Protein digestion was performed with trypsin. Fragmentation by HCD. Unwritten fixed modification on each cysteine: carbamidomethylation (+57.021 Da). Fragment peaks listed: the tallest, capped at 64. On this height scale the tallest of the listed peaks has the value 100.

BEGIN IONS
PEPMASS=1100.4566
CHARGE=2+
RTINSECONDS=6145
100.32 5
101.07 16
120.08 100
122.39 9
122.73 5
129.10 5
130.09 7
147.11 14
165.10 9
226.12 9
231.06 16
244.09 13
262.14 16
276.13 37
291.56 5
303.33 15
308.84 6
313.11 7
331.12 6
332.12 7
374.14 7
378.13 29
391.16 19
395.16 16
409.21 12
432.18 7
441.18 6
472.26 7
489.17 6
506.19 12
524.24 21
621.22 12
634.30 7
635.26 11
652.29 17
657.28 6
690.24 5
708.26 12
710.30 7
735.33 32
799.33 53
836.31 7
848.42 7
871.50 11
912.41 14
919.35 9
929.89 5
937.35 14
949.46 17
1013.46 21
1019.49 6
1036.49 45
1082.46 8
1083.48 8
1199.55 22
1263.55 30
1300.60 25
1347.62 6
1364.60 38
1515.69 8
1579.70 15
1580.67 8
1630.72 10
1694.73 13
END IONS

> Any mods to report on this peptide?
Yes, report oxidation on M13.

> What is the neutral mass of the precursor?
2198.899 Da; that is (m/z − 1.00728) times 2.

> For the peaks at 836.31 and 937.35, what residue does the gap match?
The gap comes to 101.04. The residue that fits is threonine (T), residue mass 101.05.

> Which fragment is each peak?
101.07 (imm. Q), 120.08 (imm. F), 129.10 (y1-18), 130.09 (y1-17), 147.11 (y1), 231.06 (b2), 244.09 (int. QD), 262.14 (y2), 276.13 (int. FQ), 313.11 (int. QDS-18), 331.12 (int. QDS), 378.13 (b3), 391.16 (int. DFQ), 409.21 (y3), 432.18 (int. DSQT), 506.19 (b4), 524.24 (y4), 621.22 (b5), 635.26 (y5-17), 652.29 (y5), 690.24 (b6-18), 708.26 (b6), 735.33 (y6-64), 799.33 (y6), 836.31 (b7), 912.41 (y7), 919.35 (b8-18), 937.35 (b8), 949.46 (y8-64), 1013.46 (y8), 1036.49 (y9-64), 1083.48 (y9-17), 1199.55 (y10-64), 1263.55 (y10), 1300.60 (y11-64), 1364.60 (y11), 1515.69 (y13-64), 1579.70 (y13), 1630.72 (y14-64), 1694.73 (y14)

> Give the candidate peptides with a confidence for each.
DDFQDSQTYSTIM[Oxidation]QDFDK (0.99)

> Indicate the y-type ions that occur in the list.
y1, y2, y3, y4, y5, y6, y7, y8, y10, y11, y13 and y14.

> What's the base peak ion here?
That's imm. F at m/z 120.08, in other words the immonium ion of phenylalanine.

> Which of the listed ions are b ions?
b2, b3, b4, b5, b6, b7 and b8.

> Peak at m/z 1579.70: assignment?
m/z 1579.70 is identified as y13, representing the last 13 residues (SQTYSTIMQDFDK), charge 1+.